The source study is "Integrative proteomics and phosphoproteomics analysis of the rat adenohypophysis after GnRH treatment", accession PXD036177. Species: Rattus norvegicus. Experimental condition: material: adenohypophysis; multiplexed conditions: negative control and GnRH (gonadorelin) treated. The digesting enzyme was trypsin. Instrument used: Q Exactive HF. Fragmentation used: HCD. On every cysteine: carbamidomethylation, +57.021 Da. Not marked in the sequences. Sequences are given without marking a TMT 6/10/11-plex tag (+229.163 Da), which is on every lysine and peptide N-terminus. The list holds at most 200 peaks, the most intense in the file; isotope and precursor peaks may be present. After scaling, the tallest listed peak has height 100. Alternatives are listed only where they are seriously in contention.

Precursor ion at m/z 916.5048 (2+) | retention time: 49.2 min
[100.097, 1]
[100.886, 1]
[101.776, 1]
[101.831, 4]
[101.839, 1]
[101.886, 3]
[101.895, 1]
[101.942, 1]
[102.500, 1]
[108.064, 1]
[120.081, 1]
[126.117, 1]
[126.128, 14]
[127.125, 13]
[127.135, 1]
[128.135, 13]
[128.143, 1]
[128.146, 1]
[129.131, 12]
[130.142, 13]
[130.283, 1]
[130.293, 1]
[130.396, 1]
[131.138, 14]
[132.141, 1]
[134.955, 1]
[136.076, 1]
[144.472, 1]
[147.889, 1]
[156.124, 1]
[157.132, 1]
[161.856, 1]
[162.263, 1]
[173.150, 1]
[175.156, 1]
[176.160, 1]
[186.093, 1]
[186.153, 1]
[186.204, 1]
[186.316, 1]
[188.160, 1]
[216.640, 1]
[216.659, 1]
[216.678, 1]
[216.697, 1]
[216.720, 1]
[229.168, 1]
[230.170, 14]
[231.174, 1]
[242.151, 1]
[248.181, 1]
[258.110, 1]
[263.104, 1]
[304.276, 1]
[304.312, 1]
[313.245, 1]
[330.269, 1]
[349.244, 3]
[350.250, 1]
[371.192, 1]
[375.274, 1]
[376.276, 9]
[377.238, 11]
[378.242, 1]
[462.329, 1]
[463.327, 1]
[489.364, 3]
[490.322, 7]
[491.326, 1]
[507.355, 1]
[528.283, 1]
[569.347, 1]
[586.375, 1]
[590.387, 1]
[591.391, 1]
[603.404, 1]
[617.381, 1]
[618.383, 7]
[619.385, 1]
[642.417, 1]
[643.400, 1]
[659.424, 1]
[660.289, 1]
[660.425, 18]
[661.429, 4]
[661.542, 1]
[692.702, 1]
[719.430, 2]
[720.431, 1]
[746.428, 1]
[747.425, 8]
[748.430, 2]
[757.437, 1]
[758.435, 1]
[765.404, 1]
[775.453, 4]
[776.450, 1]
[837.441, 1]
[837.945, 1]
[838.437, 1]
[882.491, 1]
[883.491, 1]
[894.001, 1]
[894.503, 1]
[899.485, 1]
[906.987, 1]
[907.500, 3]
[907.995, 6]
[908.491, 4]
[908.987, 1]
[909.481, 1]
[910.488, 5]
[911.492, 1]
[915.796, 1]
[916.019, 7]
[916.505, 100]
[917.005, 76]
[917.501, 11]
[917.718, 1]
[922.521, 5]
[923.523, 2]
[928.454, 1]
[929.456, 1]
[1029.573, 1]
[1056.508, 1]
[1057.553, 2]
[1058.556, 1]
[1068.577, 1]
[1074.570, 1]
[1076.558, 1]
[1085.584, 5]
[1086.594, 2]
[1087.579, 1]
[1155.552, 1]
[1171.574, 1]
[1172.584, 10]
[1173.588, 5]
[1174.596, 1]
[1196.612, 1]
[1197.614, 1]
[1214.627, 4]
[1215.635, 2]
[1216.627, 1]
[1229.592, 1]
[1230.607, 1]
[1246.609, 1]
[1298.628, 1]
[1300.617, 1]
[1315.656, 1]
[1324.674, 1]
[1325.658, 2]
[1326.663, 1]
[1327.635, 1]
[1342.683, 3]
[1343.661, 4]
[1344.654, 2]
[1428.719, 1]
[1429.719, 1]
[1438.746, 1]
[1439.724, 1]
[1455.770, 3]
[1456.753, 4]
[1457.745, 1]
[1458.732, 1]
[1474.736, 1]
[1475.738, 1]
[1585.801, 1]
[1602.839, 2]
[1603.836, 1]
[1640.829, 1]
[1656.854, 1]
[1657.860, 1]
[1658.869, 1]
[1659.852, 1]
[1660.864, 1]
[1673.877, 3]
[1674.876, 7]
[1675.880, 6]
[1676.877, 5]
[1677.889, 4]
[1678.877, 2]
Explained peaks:
mz,ion
120.081,imm. F
126.117,reporter
126.128,reporter
127.125,reporter
127.135,reporter
128.135,reporter
128.143,reporter
129.131,reporter
130.142,reporter
131.138,reporter
132.141,reporter 13C
136.076,imm. Y
230.170,whole tag
231.174,whole tag 13C
242.151,LQ internal
258.110,QE internal
263.104,FD internal
349.244,a1
350.250,a1 13C
371.192,LQE internal
376.276,y1
377.238,b1
378.242,b1 13C
462.329,a2
489.364,y2
490.322,b2
491.326,b2 13C
586.375,y3-NH3
590.387,a3
591.391,a3 13C
603.404,y3
618.383,b3
619.385,b3 13C
642.417,y4-H2O
643.400,y4-NH3
660.425,y4
661.429,y4 13C
719.430,a4
720.431,a4 13C
747.425,b4
748.430,b4 13C
757.437,y5-H2O
775.453,y5
776.450,y5 13C
882.491,a5
883.491,a5 13C
907.500,precursor-H2O++
907.995,precursor-NH3++
908.491,precursor-NH3++ 13C
908.987,precursor-NH3++ 13C2
910.488,b5
911.492,b5 13C
916.505,precursor++
917.005,precursor++ 13C
917.501,precursor++ 13C2
922.521,y6
923.523,y6 13C
1057.553,b6
1058.556,b6 13C
1085.584,y7
1086.594,y7 13C
1155.552,b7-NH3
1172.584,b7
1173.588,b7 13C
1174.596,b7 13C2
1196.612,y8-H2O
1197.614,y8-H2O 13C
1214.627,y8
1215.635,y8 13C
1324.674,y9-H2O
1342.683,y9
1455.770,y10
Potential peptides:
  FLQEYFDGNLK (confident)
Mods: only the fixed ones; Calculated monoisotopic mass: 1830.9922 Da; Error: +1.6 ppm; Cleavages seen: 10 of 10; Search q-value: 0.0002; Source protein: Protein disulfide-isomerase A3 (Pdia3, P11598); Position in protein: 352-362; Species: Rattus norvegicus; Precursor neutral mass: 1830.995 Da; Order not fixed by the main ion series: none